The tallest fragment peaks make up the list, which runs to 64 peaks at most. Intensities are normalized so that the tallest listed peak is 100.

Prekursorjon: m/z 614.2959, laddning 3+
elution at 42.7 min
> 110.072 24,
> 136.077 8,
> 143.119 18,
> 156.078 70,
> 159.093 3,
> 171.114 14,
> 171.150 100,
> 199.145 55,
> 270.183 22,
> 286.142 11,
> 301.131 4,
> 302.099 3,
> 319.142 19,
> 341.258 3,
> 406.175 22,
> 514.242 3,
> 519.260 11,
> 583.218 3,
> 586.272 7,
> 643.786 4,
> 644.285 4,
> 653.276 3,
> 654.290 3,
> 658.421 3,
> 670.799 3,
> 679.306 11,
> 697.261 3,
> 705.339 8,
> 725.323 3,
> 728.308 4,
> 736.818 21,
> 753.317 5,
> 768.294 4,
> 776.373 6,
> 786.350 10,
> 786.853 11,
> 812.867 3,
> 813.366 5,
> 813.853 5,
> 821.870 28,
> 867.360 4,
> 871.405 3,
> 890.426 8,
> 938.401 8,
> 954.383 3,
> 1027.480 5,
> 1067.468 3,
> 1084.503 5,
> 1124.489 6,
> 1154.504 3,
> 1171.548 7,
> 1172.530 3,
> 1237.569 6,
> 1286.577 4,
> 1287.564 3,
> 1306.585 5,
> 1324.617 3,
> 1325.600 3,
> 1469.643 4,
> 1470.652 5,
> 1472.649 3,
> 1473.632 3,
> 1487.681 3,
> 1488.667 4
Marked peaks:
m/z 110.072: imm(H)
m/z 136.077: imm(Y)
m/z 143.119: internal VA-CO
m/z 156.078: y1
m/z 159.093: imm(W)
m/z 171.114: internal VA
m/z 171.150: a2
m/z 199.145: b2
m/z 270.183: b3
m/z 286.142: internal AVD
m/z 301.131: y2-H2O
m/z 302.099: internal DAD
m/z 319.142: y2
m/z 406.175: y3
m/z 514.242: y8^2+
m/z 519.260: y4
m/z 586.272: y10^2+
m/z 643.786: y11^2+
m/z 644.285: y11^2+ isotope
m/z 679.306: y12^2+
m/z 705.339: y5
m/z 728.308: y13-NH3^2+
m/z 736.818: y13^2+
m/z 776.373: y6
m/z 786.350: y14^2+
m/z 786.853: y14^2+ isotope
m/z 812.867: y15-H2O^2+
m/z 813.366: y15-H2O^2+ isotope
m/z 821.870: y15^2+
m/z 871.405: y16^2+
m/z 890.426: y7
m/z 1027.480: y8
m/z 1067.468: y9-NH3
m/z 1084.503: y9
m/z 1154.504: y10-NH3
Putative peptide: VVAVDADSGHNAWLSYH
Probability: 99%
PTMs: none; Elemental formula: C82H117N23O26; Precursor error: +6.4 ppm; Intensity explained: 83%; Bonds covered: 16 of 16; Precursor neutral mass: 1839.866 Da

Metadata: Material from Homo sapiens was analysed. The peptide ions were fragmented by HCD.